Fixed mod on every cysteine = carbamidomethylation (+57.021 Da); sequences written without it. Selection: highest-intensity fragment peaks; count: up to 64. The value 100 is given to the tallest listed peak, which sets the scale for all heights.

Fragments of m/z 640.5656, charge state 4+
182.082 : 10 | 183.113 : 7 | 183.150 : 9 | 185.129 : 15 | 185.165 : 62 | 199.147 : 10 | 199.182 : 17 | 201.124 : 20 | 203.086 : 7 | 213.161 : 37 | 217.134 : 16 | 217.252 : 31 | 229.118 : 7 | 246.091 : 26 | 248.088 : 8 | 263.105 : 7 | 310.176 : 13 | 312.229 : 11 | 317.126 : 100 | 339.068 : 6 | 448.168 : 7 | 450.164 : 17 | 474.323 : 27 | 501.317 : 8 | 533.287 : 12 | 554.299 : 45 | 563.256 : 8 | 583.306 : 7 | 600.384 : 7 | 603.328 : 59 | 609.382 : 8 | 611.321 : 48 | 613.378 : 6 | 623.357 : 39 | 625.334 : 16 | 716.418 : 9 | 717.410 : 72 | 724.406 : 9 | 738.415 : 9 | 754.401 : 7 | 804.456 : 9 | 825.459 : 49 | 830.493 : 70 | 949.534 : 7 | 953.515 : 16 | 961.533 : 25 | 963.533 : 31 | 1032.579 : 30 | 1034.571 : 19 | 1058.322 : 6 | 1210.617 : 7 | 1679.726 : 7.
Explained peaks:
185.165	a2
213.161	b2
312.229	b3
448.168	TWC internal
554.299	y4
611.321	y5
724.406	y6
825.459	y7
953.515	y8
Sequence: LVVVDFTATWCGPCQTIGPYFK
Match confidence: medium
Not ruled out: LVVVDFTATWCGPCQSIAPFYK, very low
Different peptides fit this precursor.
Precursor neutral mass: 2558.233 Da

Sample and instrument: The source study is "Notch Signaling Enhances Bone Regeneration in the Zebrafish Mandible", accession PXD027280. organism=Danio rerio. Sample conditions: material: regenerating mandible tissue. The digestion used trypsin. MS/MS acquired on Q Exactive HF. Processing: isotope clusters collapsed and converted to charge 1; other peaks left as measured.